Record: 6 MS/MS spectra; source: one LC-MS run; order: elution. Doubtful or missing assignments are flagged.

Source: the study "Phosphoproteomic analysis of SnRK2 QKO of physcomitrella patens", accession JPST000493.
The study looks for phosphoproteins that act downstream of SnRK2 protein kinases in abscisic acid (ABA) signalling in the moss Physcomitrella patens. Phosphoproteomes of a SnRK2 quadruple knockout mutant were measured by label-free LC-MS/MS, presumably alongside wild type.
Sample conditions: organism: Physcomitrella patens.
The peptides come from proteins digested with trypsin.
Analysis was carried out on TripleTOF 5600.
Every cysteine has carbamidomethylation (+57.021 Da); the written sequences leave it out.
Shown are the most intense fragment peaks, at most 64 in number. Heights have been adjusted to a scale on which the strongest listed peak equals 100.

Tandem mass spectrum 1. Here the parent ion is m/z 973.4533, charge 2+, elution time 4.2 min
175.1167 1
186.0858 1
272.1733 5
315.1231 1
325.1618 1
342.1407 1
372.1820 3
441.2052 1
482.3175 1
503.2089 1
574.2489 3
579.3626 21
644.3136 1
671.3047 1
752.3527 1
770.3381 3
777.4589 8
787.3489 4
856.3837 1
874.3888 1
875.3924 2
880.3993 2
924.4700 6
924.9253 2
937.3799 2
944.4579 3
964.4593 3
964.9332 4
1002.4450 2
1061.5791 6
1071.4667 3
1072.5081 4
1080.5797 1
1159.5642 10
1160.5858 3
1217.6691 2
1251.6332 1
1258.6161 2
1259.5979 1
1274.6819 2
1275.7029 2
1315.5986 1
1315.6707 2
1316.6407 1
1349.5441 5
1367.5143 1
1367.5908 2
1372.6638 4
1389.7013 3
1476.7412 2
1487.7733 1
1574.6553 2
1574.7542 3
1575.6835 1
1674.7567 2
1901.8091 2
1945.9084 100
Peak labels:
175.1167 → y1
186.0858 → internal-NA
272.1733 → y2
372.1820 → b4
441.2052 → b5-H2O
482.3175 → y4
574.2489 → b6
579.3626 → y5
770.3381 → b9-NH3
777.4589 → y7
787.3489 → b9
856.3837 → b10-H2O
874.3888 → b10
880.3993 → y18²⁺
924.4700 → precursor-H3PO4²⁺
944.4579 → y8
964.4593 → precursor-H2O²⁺
964.9332 → precursor-NH3²⁺
1002.4450 → b12
1061.5791 → y11-H3PO4
1071.4667 → b13-H3PO4
1072.5081 → y10
1159.5642 → y11
1217.6691 → y13-H3PO4
1258.6161 → y12
1274.6819 → y14-H3PO4
1349.5441 → b15-H2O
1372.6638 → y14
1389.7013 → y15-H3PO4
1476.7412 → y16-H3PO4
1674.7567 → b18
1945.9084 → precursor
Putative peptide: VSNASDGGVSGAS[Phospho]PTPPLPR - 0.98
Precursor error: -1.1 ppm
Order not fixed by the main ion series: V1-S2, N3-A4, S5-D6, G11-A12, P14-T15, P17-L18

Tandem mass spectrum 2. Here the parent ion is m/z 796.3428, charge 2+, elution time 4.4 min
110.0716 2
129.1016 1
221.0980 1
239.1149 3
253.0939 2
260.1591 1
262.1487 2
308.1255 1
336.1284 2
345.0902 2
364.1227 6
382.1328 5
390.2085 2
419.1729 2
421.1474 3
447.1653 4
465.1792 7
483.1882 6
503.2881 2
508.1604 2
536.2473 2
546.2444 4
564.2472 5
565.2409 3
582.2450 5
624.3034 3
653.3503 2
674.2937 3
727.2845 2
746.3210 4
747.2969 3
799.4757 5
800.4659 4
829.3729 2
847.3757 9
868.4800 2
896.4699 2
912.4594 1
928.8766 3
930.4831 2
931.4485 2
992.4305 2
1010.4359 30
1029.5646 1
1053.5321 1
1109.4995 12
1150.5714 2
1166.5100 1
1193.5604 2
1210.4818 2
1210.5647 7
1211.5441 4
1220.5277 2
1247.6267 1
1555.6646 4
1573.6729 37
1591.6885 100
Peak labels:
110.0716 → imm. H
262.1487 → y2
364.1227 → b3-H2O
382.1328 → b3
390.2085 → y3
465.1792 → b4-H2O
483.1882 → b4
503.2881 → y4
546.2444 → y8-H2O²⁺
564.2472 → b5-H2O
582.2450 → b5
746.3210 → y5
829.3729 → y6-H2O
847.3757 → y6
992.4305 → y7-H2O
1010.4359 → y7
1109.4995 → y8
1210.5647 → y9
Putative peptide: EDHTVYTY[Phospho]IQSR - 0.99
Precursor error: -0.3 ppm
Order not fixed by the main ion series: E1-H3, S11-R12

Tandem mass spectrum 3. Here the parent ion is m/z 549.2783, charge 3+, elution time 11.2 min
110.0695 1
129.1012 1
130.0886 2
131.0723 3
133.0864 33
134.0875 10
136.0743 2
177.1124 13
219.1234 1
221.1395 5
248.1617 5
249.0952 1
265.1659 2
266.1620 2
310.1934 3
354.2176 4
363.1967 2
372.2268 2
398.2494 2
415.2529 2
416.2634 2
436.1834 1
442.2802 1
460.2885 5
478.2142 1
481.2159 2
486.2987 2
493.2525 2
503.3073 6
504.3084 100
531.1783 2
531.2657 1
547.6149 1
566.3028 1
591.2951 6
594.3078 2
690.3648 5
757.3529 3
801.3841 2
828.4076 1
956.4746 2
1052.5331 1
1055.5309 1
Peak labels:
110.0695 → imm. H
129.1012 → y1-H2O
130.0886 → y1-NH3
136.0743 → imm. Y
248.1617 → y2
478.2142 → y4
481.2159 → b4
566.3028 → a5
591.2951 → y5
594.3078 → b5
690.3648 → y6
757.3529 → b6
801.3841 → y7-NH3
828.4076 → b7
956.4746 → b8
1052.5331 → y9
1055.5309 → b9
Putative peptide: TNQHLYAQVIDDTK - 0.90
Precursor error: +1.4 ppm
Order not fixed by the main ion series: T1-H4, T13-K14

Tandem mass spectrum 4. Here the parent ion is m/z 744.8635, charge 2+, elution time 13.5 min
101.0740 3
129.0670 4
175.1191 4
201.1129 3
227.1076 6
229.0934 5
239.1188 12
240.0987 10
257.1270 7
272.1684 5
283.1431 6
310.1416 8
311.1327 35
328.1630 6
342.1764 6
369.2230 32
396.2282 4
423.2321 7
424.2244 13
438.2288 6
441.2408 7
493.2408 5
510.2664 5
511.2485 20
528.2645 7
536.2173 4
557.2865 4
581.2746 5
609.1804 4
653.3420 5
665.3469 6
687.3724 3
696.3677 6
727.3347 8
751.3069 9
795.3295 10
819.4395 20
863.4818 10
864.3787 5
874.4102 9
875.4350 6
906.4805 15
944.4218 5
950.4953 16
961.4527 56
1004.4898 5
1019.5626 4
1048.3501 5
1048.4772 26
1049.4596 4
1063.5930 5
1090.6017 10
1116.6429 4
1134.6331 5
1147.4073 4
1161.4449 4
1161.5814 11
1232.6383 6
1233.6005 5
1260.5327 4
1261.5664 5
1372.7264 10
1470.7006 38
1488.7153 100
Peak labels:
175.1191 → y1
240.0987 → b2-NH3
257.1270 → b2
272.1684 → y2
311.1327 → b3-NH3
328.1630 → b3
369.2230 → y3
423.2321 → b4-H2O
424.2244 → b4-NH3
441.2408 → b4
510.2664 → b5-H2O
511.2485 → b5-NH3
536.2173 → y4
653.3420 → y6-H3PO4
751.3069 → y6
863.4818 → y8-H3PO4
944.4218 → y8-NH3
950.4953 → y9-H3PO4
961.4527 → y8
1048.4772 → y9
1063.5930 → y10-H3PO4
1134.6331 → y11-H3PO4
1161.5814 → y10
1488.7153 → precursor
Putative peptide: QQALSPLNTS[Phospho]PPR - 0.98
Precursor error: -0.6 ppm
Order not fixed by the main ion series: P6-L7, N8-T9

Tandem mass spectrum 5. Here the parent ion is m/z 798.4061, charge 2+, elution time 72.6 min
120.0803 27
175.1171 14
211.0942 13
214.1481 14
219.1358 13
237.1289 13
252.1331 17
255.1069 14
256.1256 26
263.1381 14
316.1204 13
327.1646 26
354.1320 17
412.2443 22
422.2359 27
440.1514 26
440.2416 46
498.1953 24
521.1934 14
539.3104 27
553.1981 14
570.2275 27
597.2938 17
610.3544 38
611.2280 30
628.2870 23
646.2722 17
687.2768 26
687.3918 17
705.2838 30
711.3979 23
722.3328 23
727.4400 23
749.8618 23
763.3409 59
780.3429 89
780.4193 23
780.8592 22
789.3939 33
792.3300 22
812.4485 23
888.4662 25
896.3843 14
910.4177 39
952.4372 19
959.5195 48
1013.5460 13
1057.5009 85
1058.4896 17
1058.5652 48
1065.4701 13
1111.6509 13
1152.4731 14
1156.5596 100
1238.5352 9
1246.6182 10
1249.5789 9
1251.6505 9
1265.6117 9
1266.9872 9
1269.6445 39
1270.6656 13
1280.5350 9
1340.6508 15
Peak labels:
120.0803 → imm. F
256.1256 → b3
327.1646 → b4
422.2359 → b5-H2O
440.2416 → b5
498.1953 → y4
539.3104 → b6
610.3544 → y6-H3PO4
711.3979 → y7-H3PO4
789.3939 → precursor-H2O²⁺
812.4485 → y8-H3PO4
888.4662 → b9
910.4177 → y8
959.5195 → y9-H3PO4
1057.5009 → y9
1058.5652 → y10-H3PO4
1156.5596 → y10
1251.6505 → y11-H2O
1269.6445 → y11
1340.6508 → y12
Putative peptide: GPTALVFTTPISPS[Phospho]K - 0.70; or GPTALVFTTPIS[Phospho]PSK - 0.30
Too few site-determining ions to place the modification firmly.

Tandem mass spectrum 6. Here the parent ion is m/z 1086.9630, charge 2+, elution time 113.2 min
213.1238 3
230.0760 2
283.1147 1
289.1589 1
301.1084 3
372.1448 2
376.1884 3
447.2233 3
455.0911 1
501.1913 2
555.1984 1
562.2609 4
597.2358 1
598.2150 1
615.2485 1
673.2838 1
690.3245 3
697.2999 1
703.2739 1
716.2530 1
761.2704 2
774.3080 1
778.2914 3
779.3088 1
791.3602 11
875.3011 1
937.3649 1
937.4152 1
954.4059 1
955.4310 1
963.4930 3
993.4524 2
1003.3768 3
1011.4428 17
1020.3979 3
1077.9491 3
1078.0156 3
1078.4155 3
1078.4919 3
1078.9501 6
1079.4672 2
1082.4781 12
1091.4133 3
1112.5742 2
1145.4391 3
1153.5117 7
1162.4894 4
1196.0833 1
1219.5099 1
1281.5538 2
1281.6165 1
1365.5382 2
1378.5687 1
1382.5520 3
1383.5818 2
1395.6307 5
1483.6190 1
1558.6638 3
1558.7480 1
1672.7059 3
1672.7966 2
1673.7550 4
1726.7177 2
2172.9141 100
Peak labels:
230.0760 → b2
289.1589 → y2
301.1084 → b3
372.1448 → b4
376.1884 → y3
447.2233 → y4
501.1913 → b5
562.2609 → y5
597.2358 → b6-H2O
598.2150 → b6-NH3
615.2485 → b6
673.2838 → y6-NH3
690.3245 → y6
761.2704 → b7-NH3
778.2914 → b7
791.3602 → y7
875.3011 → b8-NH3
937.4152 → y8-NH3
954.4059 → y8
993.4524 → y9-H2O
1003.3768 → b9-NH3
1011.4428 → y9
1020.3979 → b9
1077.9491 → precursor-H2O²⁺
1082.4781 → y10
1091.4133 → b10
1145.4391 → b11-NH3
1153.5117 → y11
1162.4894 → b11
1219.5099 → b12
1281.5538 → y12
1365.5382 → b13-NH3
1378.5687 → y13-NH3
1382.5520 → b13
1395.6307 → y13
1483.6190 → b14
1558.6638 → y14
1672.7059 → y15
1726.7177 → b16
2172.9141 → precursor
Putative peptide: DNAAENYNQAAGYTQDASNR - 0.99
Precursor error: +0.5 ppm
Order not fixed by the main ion series: D1-N2, N19-R20